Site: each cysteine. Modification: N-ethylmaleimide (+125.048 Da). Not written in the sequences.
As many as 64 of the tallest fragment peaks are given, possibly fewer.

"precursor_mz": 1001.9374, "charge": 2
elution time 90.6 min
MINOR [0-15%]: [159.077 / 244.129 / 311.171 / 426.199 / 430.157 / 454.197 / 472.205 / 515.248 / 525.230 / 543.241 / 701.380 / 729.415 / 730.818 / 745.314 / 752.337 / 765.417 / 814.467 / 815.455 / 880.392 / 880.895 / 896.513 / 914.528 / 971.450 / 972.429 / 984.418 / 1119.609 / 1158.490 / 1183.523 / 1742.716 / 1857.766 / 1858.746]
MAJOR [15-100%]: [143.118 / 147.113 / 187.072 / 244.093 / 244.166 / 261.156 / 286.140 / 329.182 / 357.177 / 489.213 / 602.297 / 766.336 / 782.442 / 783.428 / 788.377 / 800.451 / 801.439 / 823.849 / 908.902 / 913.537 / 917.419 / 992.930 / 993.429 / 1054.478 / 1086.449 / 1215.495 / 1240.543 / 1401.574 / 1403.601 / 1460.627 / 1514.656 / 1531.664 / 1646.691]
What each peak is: 147.113 is y(1) +K, 261.156 is y(2) +N, 489.213 is y(3) +C, 602.297 is y(4) +I, 788.377 is y(5) +W, 917.419 is y(6) +E, 1054.478 is y(7) +H, 1183.523 is y(8) +E, 1240.543 is y(9) +G, 1403.601 is y(10) +Y, 1460.627 is y(11) +G, 730.818 is y(11)^2+, 1531.664 is y(12) +A, 766.336 is y(12)^2+, 1646.691 is y(13) +D, 823.849 is y(13)^2+, 880.392 is y(14)^2+ +I, 908.902 is y(15)^2+ +G, 187.072 is b(2) +GE, 244.093 is b(3) +G, 357.177 is b(4) +I, 472.205 is b(5) +D, 543.241 is b(6) +A, 1086.449 is b(11), 1215.495 is b(12) +E, 1401.574 is b(13) +W, 1514.656 is b(14) +I, 1742.716 is b(15) +C, 244.129 is y(2)-17, 454.197 is b(5)-18, 525.230 is b(6)-18, 745.314 is b(8)-18, 159.077 is a(2), 329.182 is a(4), 515.248 is a(6), 992.930 is p-18^2+, 993.429 is p-17^2+, 286.140 is internal GID, 880.895 is y(14)^2+ isotope
Plausible peptides:
#1 GEGIDAGYGEHEWICNK	confident
PTMs: only the fixed ones; Explained intensity: 79%; Bond coverage: 15 of 16; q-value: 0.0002; Observed mass: 2001.860 Da; Stretches of unproven order: G1-E2

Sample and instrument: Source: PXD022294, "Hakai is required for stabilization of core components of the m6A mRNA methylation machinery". The sample was sourced from Drosophila melanogaster. Sample details: strain: S2R+; material: cells; silac mix: Hakai knockdown (heavy) vs lacZ control knockdown (light), forward. The protease here was trypsin. Mass spectrometer Q Exactive Plus, fragmentation HCD.